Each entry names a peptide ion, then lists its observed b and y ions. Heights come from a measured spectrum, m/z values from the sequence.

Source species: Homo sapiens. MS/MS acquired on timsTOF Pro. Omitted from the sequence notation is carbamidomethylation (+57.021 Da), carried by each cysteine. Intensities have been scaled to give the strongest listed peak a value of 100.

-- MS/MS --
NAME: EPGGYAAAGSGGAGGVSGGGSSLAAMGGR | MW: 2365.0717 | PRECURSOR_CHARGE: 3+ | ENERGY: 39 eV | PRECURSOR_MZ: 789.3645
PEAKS
m/z: 491.239; Int: 74 = y5
m/z: 646.283; Int: 90 = b7
m/z: 660.820; Int: 84 = y16²⁺
m/z: 675.361; Int: 100 = y7
m/z: 762.393; Int: 100 = y8
m/z: 774.342; Int: 41 = b9
m/z: 849.425; Int: 51 = y9
m/z: 1020.489; Int: 56 = y12
m/z: 1046.454; Int: 51 = b13
m/z: 1107.521; Int: 41 = y13
m/z: 1160.497; Int: 21 = b15

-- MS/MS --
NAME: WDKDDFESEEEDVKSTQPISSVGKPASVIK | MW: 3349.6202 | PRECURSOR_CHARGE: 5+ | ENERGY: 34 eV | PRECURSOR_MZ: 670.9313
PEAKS
m/z: 302.114; Int: 66 = b2
m/z: 400.255; Int: 100 = y8²⁺
m/z: 446.297; Int: 67 = y4
m/z: 536.822; Int: 60 = y11²⁺
m/z: 593.364; Int: 21 = y12²⁺
m/z: 614.387; Int: 83 = y6
m/z: 641.249; Int: 52 = b10²⁺
m/z: 641.890; Int: 65 = y13²⁺
m/z: 660.262; Int: 27 = b5
m/z: 799.504; Int: 71 = y8
m/z: 807.331; Int: 52 = b6
m/z: 864.007; Int: 93 = y17²⁺
m/z: 1072.636; Int: 46 = y11

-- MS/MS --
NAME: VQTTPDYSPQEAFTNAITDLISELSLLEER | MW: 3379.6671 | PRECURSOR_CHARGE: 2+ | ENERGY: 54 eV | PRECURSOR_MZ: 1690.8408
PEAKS
m/z: 304.162; Int: 46 = y2
m/z: 430.230; Int: 100 = b4
m/z: 433.204; Int: 54 = y3
m/z: 546.288; Int: 62 = y4
m/z: 642.309; Int: 45 = b6
m/z: 659.372; Int: 30 = y5
m/z: 746.404; Int: 69 = y6
m/z: 805.373; Int: 44 = b7
m/z: 859.488; Int: 20 = y7
m/z: 892.405; Int: 57 = b8
m/z: 988.531; Int: 46 = y8
m/z: 989.457; Int: 57 = b9
m/z: 1075.563; Int: 35 = y9
m/z: 1117.516; Int: 32 = b10
m/z: 1188.647; Int: 50 = y10

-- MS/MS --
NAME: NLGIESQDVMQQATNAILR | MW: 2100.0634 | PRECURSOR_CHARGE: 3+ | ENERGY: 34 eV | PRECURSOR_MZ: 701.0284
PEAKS
m/z: 228.134; Int: 72 = b2
m/z: 285.156; Int: 22 = b3
m/z: 288.203; Int: 36 = y2
m/z: 398.240; Int: 38 = b4
m/z: 401.287; Int: 47 = y3
m/z: 443.759; Int: 75 = y8²⁺
m/z: 472.324; Int: 47 = y4
m/z: 527.282; Int: 37 = b5
m/z: 573.308; Int: 40 = y10²⁺
m/z: 586.367; Int: 68 = y5
m/z: 614.314; Int: 16 = b6
m/z: 687.415; Int: 94 = y6
m/z: 742.373; Int: 65 = b7
m/z: 758.452; Int: 100 = y7
m/z: 857.400; Int: 30 = b8
m/z: 886.510; Int: 25 = y8
m/z: 956.468; Int: 48 = b9
m/z: 1014.569; Int: 37 = y9
m/z: 1087.509; Int: 12 = b10
m/z: 1145.609; Int: 6 = y10

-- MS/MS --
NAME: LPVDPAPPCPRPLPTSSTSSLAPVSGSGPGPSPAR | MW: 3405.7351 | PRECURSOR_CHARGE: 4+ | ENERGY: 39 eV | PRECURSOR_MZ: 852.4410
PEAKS
m/z: 341.188; Int: 100 = y7²⁺
m/z: 343.209; Int: 56 = y3
m/z: 425.239; Int: 72 = b4
m/z: 441.725; Int: 49 = y10²⁺
m/z: 485.241; Int: 65 = y11²⁺
m/z: 522.292; Int: 35 = b5
m/z: 527.294; Int: 80 = y5
m/z: 583.302; Int: 86 = y13²⁺
m/z: 584.315; Int: 57 = y6
m/z: 593.329; Int: 94 = b6
m/z: 618.820; Int: 64 = y14²⁺
m/z: 681.368; Int: 43 = y7
m/z: 690.382; Int: 50 = b7
m/z: 705.882; Int: 47 = b13²⁺
m/z: 738.389; Int: 49 = y8
m/z: 825.421; Int: 62 = y9
m/z: 882.443; Int: 37 = y10
m/z: 891.964; Int: 16 = b17²⁺
m/z: 947.466; Int: 44 = b9
m/z: 969.475; Int: 58 = y11
m/z: 1029.520; Int: 71 = b20²⁺
m/z: 1068.543; Int: 15 = y12
m/z: 1086.062; Int: 48 = b21²⁺
m/z: 1165.596; Int: 46 = y13
m/z: 1236.633; Int: 53 = y14
m/z: 1363.695; Int: 30 = b28²⁺

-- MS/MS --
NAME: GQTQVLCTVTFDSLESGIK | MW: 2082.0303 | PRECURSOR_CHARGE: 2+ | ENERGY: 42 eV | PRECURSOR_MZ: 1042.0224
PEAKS
m/z: 404.250; Int: 100 = y4
m/z: 415.194; Int: 77 = b4
m/z: 514.262; Int: 99 = b5
m/z: 533.293; Int: 60 = y5
m/z: 627.346; Int: 81 = b6
m/z: 646.377; Int: 36 = y6
m/z: 733.409; Int: 84 = y7
m/z: 787.377; Int: 75 = b7
m/z: 987.493; Int: 14 = b9
m/z: 995.504; Int: 83 = y9
m/z: 1096.552; Int: 67 = y10
m/z: 1195.620; Int: 43 = y11
m/z: 1569.783; Int: 67 = y14
m/z: 1668.851; Int: 49 = y15

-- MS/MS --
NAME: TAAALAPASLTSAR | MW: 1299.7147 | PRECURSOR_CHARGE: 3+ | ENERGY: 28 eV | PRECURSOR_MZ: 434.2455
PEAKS
m/z: 315.166; Int: 85 = b4
m/z: 434.236; Int: 59 = y4
m/z: 437.243; Int: 39 = y9²⁺
m/z: 499.287; Int: 46 = b6
m/z: 547.320; Int: 100 = y5
m/z: 596.340; Int: 36 = b7
m/z: 634.352; Int: 47 = y6
m/z: 705.389; Int: 55 = y7
m/z: 754.409; Int: 48 = b9
m/z: 802.442; Int: 49 = y8

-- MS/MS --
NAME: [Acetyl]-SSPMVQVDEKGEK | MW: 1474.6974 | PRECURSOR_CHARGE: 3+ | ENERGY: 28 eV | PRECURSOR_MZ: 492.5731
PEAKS
m/z: 276.155; Int: 79 = y2
m/z: 314.135; Int: 100 = b3
m/z: 353.174; Int: 66 = y6²⁺
m/z: 590.314; Int: 74 = y5
m/z: 665.303; Int: 7 = b12²⁺
m/z: 672.302; Int: 17 = b6
m/z: 705.341; Int: 53 = y6
m/z: 771.371; Int: 7 = b7
m/z: 886.398; Int: 44 = b8

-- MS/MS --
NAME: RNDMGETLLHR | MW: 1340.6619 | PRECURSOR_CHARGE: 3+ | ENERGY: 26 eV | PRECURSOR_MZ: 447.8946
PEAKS
m/z: 312.178; Int: 100 = y2
m/z: 425.262; Int: 99 = y3
m/z: 517.219; Int: 67 = b4
m/z: 538.346; Int: 74 = y4
m/z: 574.240; Int: 66 = b5
m/z: 639.394; Int: 83 = y5
m/z: 703.283; Int: 69 = b6

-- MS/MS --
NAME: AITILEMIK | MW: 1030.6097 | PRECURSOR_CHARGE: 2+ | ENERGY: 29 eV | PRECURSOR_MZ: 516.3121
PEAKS
m/z: 260.197; Int: 100 = y2
m/z: 391.237; Int: 84 = y3
m/z: 399.260; Int: 70 = b4
m/z: 520.280; Int: 82 = y4
m/z: 633.364; Int: 59 = y5
m/z: 746.448; Int: 65 = y6
m/z: 847.496; Int: 69 = y7

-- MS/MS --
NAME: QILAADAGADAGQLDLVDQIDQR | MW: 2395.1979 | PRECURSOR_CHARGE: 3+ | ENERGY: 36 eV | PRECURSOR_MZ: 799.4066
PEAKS
m/z: 242.150; Int: 26 = b2
m/z: 303.178; Int: 32 = y2
m/z: 355.234; Int: 29 = b3
m/z: 418.204; Int: 37 = y3
m/z: 426.271; Int: 11 = b4
m/z: 497.308; Int: 45 = b5
m/z: 531.289; Int: 28 = y4
m/z: 551.280; Int: 41 = y9²⁺
m/z: 612.335; Int: 54 = b6
m/z: 659.347; Int: 32 = y5
m/z: 671.852; Int: 32 = y11²⁺
m/z: 683.372; Int: 40 = b7
m/z: 740.394; Int: 49 = b8
m/z: 774.374; Int: 100 = y6
m/z: 793.394; Int: 27 = y14²⁺
m/z: 811.431; Int: 52 = b9
m/z: 857.424; Int: 15 = y16²⁺
m/z: 873.442; Int: 30 = y7
m/z: 926.458; Int: 55 = b10
m/z: 986.527; Int: 14 = y8
m/z: 997.495; Int: 31 = b11
m/z: 1021.493; Int: 55 = y20²⁺
m/z: 1054.516; Int: 25 = b12
m/z: 1101.553; Int: 43 = y9
m/z: 1182.575; Int: 24 = b13
m/z: 1214.638; Int: 24 = y10
m/z: 1342.696; Int: 25 = y11
m/z: 1399.718; Int: 14 = y12